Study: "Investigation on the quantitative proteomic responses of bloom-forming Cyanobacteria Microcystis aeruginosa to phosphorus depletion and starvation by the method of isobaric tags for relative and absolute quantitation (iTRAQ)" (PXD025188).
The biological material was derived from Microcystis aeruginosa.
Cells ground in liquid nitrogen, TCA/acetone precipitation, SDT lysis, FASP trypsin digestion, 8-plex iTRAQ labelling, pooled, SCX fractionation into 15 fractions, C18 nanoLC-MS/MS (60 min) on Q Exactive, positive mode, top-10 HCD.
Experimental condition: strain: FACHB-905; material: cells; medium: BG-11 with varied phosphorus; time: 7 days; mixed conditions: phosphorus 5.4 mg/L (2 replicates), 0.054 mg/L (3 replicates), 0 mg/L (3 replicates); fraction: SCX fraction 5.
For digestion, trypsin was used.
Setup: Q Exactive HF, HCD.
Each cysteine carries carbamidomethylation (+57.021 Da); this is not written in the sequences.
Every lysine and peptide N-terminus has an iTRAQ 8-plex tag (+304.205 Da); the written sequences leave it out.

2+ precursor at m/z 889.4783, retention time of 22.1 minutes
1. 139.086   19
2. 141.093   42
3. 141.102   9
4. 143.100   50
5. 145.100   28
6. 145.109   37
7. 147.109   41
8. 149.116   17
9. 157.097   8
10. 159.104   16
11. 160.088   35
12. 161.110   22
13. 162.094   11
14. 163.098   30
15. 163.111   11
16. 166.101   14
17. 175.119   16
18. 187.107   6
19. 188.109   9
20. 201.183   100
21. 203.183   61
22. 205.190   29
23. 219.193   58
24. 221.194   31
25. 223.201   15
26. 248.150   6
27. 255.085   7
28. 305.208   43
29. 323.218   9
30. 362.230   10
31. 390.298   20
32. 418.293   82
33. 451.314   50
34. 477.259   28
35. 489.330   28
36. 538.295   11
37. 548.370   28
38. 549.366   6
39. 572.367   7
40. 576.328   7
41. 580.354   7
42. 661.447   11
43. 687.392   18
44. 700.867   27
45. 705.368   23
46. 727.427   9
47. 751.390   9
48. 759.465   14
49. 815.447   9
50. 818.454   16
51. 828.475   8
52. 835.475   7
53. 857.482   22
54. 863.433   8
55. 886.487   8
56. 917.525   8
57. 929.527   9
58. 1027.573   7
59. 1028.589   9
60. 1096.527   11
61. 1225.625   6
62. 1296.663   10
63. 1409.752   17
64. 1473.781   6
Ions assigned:
whole tag	305.208
a1	390.298
b1	418.293
y1	451.314
b2	489.330
b3-CH4SO	572.367
y2	580.354
b4-CH4SO	687.392
y3	727.427
b4	751.390
b5-CH4SO	815.447
y4	828.475
precursor-CH4SO 2+	857.482
b6-CH4SO	886.487
y6	1027.573
y8-CH4SO	1225.625
y9-CH4SO	1296.663
Proposed peptide: IAM(+15.99)DQATFEK (confidence 0.99)
Mods: oxidation on M3
Molecular formula: C64[13C]14H128N18[15N]2O24S
Error: -6.8 ppm
Explained intensity: 26%
Backbone bonds with an ion: 7 of 9
Protein: Transaldolase (tal, B0JSK1)
Protein's organism: Microcystis aeruginosa
Observed mass: 1776.942 Da